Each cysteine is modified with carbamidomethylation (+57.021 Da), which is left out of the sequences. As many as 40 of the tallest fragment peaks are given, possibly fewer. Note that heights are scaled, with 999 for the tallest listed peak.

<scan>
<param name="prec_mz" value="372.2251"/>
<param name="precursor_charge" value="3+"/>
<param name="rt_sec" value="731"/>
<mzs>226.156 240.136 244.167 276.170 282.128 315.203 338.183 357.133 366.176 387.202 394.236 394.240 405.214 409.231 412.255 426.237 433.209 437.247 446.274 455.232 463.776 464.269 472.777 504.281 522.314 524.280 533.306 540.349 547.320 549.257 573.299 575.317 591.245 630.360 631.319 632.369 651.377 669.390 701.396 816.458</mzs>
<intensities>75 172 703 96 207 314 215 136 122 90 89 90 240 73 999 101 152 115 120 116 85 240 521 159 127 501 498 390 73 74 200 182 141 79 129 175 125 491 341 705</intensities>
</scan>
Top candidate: AVKFEKPAPK
Conf.: 99%
Elemental formula: C53H87N13O13 | Share of listed intensity explained: 67% | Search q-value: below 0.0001 | Observed mass: 1113.653 Da | Order taken from the database: P9-K10
Fragment assignments: 412.255 [y4]; 816.458 [y7]; 244.167 [y2]; 472.777 [y8 2+]; 533.306 [internal KFEK]; 669.390 [y6]; 540.349 [y5]; 315.203 [y3]; 405.214 [internal KFE]; 464.269 [y8-NH3 2+]; 575.317 [b5]; 504.281 [internal VKFE]; 522.314 [y9 2+]; 651.377 [y6-H2O]; 446.274 [b4]; 426.237 [internal EKPA]; 276.170 [internal KF]; 387.202 [internal KFE-H2O]; 463.776 [y8-H2O 2+]; 226.156 [y2-H2O]; 547.320 [a5]

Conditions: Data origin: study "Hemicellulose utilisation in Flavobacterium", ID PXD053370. The biological material was derived from Flavobacterium sp. F52. Conditions of this sample: material: whole cells; medium: minimal A medium with glucose. For digestion, trypsin was used. Spectrometer: Orbitrap Fusion.